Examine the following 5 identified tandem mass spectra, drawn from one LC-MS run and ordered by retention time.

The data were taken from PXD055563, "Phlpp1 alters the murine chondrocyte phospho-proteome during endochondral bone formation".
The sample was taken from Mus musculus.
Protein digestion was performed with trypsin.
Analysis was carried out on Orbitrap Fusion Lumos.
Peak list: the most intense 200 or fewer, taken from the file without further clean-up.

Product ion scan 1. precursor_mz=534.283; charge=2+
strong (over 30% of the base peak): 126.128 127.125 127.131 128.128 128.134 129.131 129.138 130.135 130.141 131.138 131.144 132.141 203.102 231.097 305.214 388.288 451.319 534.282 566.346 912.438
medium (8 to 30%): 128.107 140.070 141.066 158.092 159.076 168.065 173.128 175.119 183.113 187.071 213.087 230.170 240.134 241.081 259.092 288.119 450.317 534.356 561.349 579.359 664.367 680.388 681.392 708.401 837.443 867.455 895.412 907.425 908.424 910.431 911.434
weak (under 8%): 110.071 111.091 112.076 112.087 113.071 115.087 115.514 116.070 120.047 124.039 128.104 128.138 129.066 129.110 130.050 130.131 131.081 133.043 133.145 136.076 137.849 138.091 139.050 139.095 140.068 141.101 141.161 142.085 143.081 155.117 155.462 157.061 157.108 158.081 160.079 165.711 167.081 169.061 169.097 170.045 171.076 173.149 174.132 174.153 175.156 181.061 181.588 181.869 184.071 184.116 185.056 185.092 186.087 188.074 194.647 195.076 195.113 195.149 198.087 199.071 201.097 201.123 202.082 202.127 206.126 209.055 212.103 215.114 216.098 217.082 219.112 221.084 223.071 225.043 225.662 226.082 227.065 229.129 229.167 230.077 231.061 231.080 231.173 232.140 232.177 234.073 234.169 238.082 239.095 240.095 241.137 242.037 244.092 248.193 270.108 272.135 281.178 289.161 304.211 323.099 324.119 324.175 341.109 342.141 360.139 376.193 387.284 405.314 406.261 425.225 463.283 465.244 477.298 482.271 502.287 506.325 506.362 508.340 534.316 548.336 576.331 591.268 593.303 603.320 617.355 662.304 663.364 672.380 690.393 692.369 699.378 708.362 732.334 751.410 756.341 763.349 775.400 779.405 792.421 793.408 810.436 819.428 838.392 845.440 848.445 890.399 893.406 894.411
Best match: (tmtpro)-TAAC(cam)AGGR, 0.90
Labelled peaks:
ion	m/z
imm R-NH3	112.087
reporter ion	126.128
reporter ion	127.125
reporter ion	127.131
reporter ion	128.128
reporter ion	128.134
reporter ion	128.138
reporter ion	129.131
reporter ion	129.138
reporter ion	130.131
reporter ion	130.135
reporter ion	130.141
reporter ion	131.138
reporter ion	131.144
reporter ion	132.141
imm C(cam)	133.043
reporter ion	133.145
y1-H2O	157.108
y1-NH3	158.092
y1	175.119
y2-NH3	215.114
y2	232.140
y3-NH3	272.135
y3	289.161
tag ion	305.214
b1	406.261
b2	477.298
precursor 2+	534.282
b3	548.336
y6	591.268
y7	662.304
b4	708.362
a5	751.410
b5	779.405

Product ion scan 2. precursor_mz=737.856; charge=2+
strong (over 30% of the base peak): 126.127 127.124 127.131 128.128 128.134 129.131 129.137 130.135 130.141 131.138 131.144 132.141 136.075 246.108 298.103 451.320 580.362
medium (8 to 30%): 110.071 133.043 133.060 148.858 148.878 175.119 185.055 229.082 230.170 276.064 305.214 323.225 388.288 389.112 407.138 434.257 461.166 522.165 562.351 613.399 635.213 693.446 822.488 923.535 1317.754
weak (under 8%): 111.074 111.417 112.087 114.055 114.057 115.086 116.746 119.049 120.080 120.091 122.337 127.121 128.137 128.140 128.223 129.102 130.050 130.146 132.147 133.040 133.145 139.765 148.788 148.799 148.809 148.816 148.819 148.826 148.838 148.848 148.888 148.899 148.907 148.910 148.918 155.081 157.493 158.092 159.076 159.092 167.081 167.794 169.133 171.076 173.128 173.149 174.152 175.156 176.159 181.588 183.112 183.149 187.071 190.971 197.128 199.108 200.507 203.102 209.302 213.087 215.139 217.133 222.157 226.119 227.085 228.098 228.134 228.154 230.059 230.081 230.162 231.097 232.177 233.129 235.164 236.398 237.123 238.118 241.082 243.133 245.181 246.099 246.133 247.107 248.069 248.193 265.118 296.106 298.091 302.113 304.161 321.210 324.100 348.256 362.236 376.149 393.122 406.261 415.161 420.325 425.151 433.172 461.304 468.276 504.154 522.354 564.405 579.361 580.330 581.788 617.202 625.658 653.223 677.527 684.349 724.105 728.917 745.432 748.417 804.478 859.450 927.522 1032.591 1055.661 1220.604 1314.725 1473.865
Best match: (ac)-ADC(cam)YTELEK(tmtpro), 0.99
Labelled peaks:
ion	m/z
b1	114.055
reporter ion	126.127
reporter ion	127.121
reporter ion	127.124
reporter ion	127.131
reporter ion	128.128
reporter ion	128.134
reporter ion	128.137
reporter ion	128.140
reporter ion	129.131
reporter ion	129.137
reporter ion	130.135
reporter ion	130.141
reporter ion	130.146
reporter ion	131.138
reporter ion	131.144
reporter ion	132.141
reporter ion	132.147
imm C(cam)	133.043
reporter ion	133.145
imm Y	136.075
b2	229.082
tag ion	305.214
b3	389.112
int C(cam)YT-H2O	407.138
int C(cam)YT	425.151
y1	451.320
y2-H2O	562.351
y2	580.362
b5-H2O	635.213
b5	653.223
y3	693.446
y4-H2O	804.478
y4	822.488
y5	923.535

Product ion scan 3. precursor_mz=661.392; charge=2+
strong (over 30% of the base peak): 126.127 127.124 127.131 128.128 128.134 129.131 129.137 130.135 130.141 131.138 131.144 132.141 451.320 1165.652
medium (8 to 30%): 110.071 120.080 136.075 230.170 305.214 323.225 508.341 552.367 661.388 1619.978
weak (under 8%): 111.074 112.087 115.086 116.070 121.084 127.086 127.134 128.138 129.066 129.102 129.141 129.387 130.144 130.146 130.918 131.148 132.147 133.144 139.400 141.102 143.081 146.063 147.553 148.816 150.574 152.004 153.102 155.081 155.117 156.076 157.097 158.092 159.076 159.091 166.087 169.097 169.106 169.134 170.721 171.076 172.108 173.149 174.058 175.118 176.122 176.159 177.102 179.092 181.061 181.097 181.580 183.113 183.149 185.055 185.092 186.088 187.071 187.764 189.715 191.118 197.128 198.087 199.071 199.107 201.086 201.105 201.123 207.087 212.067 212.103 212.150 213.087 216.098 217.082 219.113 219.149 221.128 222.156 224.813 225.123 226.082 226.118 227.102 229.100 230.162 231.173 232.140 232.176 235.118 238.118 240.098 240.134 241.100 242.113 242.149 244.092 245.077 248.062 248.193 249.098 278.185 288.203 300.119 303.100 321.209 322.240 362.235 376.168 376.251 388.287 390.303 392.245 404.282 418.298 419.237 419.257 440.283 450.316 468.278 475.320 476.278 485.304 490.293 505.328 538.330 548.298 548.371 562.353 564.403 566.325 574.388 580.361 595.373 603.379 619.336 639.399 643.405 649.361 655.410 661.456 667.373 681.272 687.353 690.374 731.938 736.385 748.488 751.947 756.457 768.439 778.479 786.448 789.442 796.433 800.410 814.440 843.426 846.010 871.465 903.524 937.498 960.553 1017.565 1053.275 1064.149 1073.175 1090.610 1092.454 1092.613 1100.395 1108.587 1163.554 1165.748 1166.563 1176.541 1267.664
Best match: (tmtpro)-GGFTFGK(tmtpro), 0.99
Labelled peaks:
ion	m/z
imm F	120.080
imm F isotope	121.084
reporter ion	126.127
reporter ion	127.124
reporter ion	127.131
reporter ion	127.134
reporter ion	128.128
reporter ion	128.134
reporter ion	128.138
reporter ion	129.131
reporter ion	129.137
reporter ion	129.141
reporter ion	130.135
reporter ion	130.141
reporter ion	130.144
reporter ion	130.146
reporter ion	131.138
reporter ion	131.144
reporter ion	131.148
reporter ion	132.141
reporter ion	132.147
reporter ion	133.144
tag ion	305.214
b1	362.235
b2	419.257
y1	451.320
y2	508.341
a3	538.330
b3	566.325
b4-H2O	649.361
y3	655.410
precursor 2+	661.388
b4	667.373
y4	756.457
a5	786.448
b5-H2O	796.433
b5	814.440
b6	871.465
y5	903.524
y6	960.553

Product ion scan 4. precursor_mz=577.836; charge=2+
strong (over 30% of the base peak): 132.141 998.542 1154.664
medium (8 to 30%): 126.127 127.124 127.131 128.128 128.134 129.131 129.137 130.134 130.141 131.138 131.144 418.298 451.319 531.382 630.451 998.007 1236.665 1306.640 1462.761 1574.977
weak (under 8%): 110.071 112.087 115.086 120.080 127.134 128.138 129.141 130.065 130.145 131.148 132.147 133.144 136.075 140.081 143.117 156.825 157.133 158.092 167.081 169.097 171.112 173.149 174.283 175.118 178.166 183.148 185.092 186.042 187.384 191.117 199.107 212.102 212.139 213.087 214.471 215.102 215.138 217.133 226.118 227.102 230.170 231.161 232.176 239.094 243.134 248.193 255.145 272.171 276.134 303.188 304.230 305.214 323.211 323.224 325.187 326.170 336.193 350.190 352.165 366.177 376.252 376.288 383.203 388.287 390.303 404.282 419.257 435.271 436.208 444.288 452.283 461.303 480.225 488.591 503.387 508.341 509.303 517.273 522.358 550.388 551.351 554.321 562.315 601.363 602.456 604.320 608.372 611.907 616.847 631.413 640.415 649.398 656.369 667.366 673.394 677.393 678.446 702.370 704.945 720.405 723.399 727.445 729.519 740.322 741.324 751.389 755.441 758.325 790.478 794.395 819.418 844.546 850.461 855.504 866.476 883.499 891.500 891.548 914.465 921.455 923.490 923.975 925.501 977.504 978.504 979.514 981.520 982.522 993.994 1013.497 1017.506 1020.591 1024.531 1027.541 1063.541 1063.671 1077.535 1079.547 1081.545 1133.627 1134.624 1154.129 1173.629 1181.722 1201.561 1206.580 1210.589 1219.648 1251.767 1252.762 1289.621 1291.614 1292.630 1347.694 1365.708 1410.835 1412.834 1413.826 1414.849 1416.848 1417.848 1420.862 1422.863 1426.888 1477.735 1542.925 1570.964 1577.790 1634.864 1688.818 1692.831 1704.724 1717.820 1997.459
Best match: (tmtpro)-VFGFQPR, 0.90
Labelled peaks:
ion	m/z
imm R-NH3	112.087
imm F	120.080
reporter ion	126.127
reporter ion	127.124
reporter ion	127.131
reporter ion	127.134
reporter ion	128.128
reporter ion	128.134
reporter ion	128.138
reporter ion	129.131
reporter ion	129.137
reporter ion	129.141
reporter ion	130.134
reporter ion	130.141
reporter ion	130.145
reporter ion	131.138
reporter ion	131.144
reporter ion	131.148
reporter ion	132.141
reporter ion	132.147
reporter ion	133.144
y1-NH3	158.092
y1	175.118
y2-NH3	255.145
y2	272.171
tag ion	305.214
a1	376.288
y3-NH3	383.203
b1	404.282
b2	551.351
y5	604.320
b3	608.372
a4	727.445
y6	751.389
b4	755.441
a5	855.504
b5-NH3	866.476
b5	883.499
precursor	1154.664

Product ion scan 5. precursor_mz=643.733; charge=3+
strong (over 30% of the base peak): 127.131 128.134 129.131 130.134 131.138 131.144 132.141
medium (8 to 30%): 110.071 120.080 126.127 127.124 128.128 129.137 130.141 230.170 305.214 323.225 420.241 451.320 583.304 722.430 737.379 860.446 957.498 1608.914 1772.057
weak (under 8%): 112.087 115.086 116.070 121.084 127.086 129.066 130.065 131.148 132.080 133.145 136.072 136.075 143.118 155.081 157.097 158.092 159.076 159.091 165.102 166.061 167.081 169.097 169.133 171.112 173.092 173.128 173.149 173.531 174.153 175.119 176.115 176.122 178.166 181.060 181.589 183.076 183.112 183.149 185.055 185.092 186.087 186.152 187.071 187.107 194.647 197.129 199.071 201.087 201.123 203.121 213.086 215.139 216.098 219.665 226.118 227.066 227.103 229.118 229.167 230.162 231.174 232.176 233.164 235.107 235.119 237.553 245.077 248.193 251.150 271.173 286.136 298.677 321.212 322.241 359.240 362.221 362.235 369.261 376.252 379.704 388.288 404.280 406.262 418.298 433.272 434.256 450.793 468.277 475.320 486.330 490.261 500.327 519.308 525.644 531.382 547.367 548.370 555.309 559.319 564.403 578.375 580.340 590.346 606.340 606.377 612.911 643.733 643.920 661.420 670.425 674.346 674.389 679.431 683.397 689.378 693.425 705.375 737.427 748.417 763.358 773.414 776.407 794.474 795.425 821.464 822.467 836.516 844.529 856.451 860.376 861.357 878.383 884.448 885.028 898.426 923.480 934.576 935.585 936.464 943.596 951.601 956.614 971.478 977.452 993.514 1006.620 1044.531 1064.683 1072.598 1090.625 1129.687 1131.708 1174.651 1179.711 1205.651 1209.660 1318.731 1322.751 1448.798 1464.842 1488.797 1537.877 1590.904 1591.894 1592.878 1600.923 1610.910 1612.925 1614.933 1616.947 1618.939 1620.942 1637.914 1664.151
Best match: (tmtpro)-GLDDIK(tmtpro)DLK(tmtpro), 0.90
Labelled peaks:
ion	m/z
reporter ion	126.127
reporter ion	127.124
reporter ion	127.131
reporter ion	128.128
reporter ion	128.134
reporter ion	129.131
reporter ion	129.137
reporter ion	130.134
reporter ion	130.141
reporter ion	131.138
reporter ion	131.144
reporter ion	131.148
reporter ion	132.141
reporter ion	133.145
tag ion	305.214
b1	362.235
y1	451.320
b2	475.320
y2	564.403
b3	590.346
y5 2+	612.911
precursor 3+	643.733
y3-H2O	661.420
y6 2+	670.425
b7-H2O 2+	674.389
y3	679.431
b7 2+	683.397
b4	705.375